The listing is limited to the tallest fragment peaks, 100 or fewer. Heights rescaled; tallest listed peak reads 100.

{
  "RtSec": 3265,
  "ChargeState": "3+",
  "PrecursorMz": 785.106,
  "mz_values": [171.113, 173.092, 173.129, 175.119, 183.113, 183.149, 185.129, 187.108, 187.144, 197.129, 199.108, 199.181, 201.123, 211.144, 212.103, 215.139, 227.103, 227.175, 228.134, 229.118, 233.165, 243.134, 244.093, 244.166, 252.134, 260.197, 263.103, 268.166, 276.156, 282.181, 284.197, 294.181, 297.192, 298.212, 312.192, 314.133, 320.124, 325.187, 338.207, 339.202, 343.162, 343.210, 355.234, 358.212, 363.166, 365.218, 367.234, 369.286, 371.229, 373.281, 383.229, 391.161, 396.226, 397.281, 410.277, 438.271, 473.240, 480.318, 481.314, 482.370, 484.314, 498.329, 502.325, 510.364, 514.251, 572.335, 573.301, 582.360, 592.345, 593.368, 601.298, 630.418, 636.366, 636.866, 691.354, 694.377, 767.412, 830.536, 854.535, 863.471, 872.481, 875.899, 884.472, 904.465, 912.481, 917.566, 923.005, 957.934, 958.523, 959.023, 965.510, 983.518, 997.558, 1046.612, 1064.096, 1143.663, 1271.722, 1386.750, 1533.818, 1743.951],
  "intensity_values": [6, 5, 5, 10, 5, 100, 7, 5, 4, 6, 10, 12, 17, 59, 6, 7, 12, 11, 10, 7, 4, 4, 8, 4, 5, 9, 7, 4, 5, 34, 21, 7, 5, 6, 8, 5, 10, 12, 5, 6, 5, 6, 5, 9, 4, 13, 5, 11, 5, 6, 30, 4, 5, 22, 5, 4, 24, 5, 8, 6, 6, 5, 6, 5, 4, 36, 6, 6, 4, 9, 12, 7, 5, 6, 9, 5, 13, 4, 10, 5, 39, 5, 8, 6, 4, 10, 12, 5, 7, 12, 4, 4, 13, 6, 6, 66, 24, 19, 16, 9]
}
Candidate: GGLPIATPIFDGAPESSIKELLK
Probability correct: 99%
Modifications: none
Molecular formula: C108H177N25O33
Species: Aliivibrio salmonicida
Order not fixed by the main ion series: G1-L3, P8-I9, G12-A13, S17-I18, L22-K23
Peak assignments: 260.197: y_2, 373.281: y_3, 187.144: y_3^2, 502.325: y_4, 630.418: y_5, 830.536: y_7, 917.566: y_8, 1046.612: y_9, 1143.663: y_10, 572.335: y_10^2, 1271.722: y_12, 636.366: y_12^2, 1386.750: y_13, 1533.818: y_14, 767.412: y_14^2, 1743.951: y_16, 872.481: y_16^2, 923.005: y_17^2, 958.523: y_18^2, 228.134: b_3, 325.187: b_4, 438.271: b_5, 484.314: y_4-H2O, 863.471: y_16-H2O^2, 592.345: b_7-H2O, 297.192: a_4, 410.277: a_5, 244.093: int. DGA, 268.166: int. GLP, 282.181: int. PIA, 294.181: int. TPI-H2O, 312.192: int. TPI, 314.133: int. PES, 320.124: int. FDG, 358.212: int. PIF, 371.229: int. IKE, 383.229: int. PIAT, 391.161: int. FDGA, 473.240: int. PIFD, 514.251: int. PESSI, 593.368: int. PIATPI, 601.298: int. PIFDGA, 636.866: y_12^2 M+1, 959.023: y_18^2 M+1

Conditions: The sample comes from Aliivibrio salmonicida LFI1238. Conditions of this sample: strain: LFI1238; medium: minimal medium with 1% beta-chitin as sole carbon source; time: mid-exponential phase. Digestion was done with trypsin. How were the spectra acquired? On Q Exactive, using HCD.